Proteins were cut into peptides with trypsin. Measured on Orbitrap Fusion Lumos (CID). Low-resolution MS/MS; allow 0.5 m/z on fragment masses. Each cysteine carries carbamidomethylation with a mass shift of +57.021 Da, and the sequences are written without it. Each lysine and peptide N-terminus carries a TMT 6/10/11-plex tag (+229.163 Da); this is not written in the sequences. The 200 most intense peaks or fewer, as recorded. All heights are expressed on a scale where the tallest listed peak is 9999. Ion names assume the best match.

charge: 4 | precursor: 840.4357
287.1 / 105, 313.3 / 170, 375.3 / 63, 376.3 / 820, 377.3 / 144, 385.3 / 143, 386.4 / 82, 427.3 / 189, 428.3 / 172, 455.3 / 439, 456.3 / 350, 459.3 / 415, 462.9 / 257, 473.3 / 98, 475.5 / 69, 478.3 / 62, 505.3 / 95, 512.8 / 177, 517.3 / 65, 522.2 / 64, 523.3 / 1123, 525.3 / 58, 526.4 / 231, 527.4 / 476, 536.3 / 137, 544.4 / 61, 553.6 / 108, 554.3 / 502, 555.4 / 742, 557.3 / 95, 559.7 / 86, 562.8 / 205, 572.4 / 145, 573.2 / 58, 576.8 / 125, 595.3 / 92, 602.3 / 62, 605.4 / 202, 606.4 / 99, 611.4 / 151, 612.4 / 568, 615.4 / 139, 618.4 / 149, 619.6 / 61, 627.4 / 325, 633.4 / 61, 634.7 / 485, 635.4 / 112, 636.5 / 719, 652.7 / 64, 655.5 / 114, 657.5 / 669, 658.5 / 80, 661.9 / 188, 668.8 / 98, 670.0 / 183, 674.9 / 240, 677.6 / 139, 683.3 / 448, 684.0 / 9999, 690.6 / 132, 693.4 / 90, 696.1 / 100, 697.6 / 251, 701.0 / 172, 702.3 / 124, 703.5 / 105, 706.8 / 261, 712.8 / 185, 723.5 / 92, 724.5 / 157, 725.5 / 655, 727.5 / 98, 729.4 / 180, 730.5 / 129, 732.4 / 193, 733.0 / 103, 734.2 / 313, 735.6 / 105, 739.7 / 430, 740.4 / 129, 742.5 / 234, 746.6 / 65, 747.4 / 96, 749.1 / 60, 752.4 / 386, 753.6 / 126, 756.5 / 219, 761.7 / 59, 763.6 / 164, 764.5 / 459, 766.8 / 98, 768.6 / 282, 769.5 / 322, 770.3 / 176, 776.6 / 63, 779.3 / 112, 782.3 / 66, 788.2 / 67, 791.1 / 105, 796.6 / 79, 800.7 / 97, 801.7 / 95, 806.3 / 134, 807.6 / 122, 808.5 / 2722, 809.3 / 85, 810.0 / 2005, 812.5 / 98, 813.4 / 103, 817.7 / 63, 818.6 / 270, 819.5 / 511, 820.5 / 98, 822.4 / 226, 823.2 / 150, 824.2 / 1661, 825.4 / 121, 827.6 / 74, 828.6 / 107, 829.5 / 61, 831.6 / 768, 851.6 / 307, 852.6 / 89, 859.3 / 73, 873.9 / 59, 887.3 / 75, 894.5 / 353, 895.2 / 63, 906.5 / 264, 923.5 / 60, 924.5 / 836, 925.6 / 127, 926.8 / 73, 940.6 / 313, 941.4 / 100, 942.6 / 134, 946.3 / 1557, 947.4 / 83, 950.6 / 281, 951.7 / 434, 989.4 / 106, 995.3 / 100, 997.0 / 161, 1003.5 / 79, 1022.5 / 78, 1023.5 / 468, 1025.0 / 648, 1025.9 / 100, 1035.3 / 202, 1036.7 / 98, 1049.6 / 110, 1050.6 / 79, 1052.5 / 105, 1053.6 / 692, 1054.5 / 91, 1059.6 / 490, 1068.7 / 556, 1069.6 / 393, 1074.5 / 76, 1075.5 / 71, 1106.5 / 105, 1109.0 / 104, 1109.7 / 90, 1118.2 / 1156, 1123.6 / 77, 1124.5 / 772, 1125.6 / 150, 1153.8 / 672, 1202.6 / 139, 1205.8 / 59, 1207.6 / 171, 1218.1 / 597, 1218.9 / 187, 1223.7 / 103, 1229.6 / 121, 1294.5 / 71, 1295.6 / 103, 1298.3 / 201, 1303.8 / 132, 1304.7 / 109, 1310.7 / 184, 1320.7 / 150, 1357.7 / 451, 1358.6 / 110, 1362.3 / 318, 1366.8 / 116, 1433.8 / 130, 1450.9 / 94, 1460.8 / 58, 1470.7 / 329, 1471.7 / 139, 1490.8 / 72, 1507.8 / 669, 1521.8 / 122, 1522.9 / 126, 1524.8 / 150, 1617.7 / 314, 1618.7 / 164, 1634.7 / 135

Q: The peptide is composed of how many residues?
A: 25 residues.

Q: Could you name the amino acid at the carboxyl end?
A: Lysine [K].

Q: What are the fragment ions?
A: y_1 at 376.3, y_1 isotope at 377.3, b_6(2+) at 455.3, y_5(2+) at 462.9, y_2 at 523.3, y_6(2+) at 527.4, b_3 at 612.4, b_9(2+) at 627.4, y_3 at 636.5, b_10(2+) at 684.0, y_4 at 764.5, b_14(2+) at 894.5, y_5-H2O at 906.5, y_5 at 924.5, y_5 isotope at 925.6, b_15(2+) at 951.7, b_17(2+) at 1068.7, b_18(2+) at 1118.2, y_7 at 1124.5, y_7 isotope at 1125.6, b_19(2+) at 1153.8, b_20(2+) at 1218.1, b_21(2+) at 1298.3, b_22(2+) at 1362.3

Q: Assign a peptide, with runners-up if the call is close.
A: ERPEAPDQTLPPLNNFSVAECQLM[Oxidation]K - near certain

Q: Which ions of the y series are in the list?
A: y1, y2, y3, y4, y5, y6 and y7.

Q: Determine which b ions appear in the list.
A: b3, b6, b9, b10, b14, b15, b17, b18, b19, b20, b21 and b22.

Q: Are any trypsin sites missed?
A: No.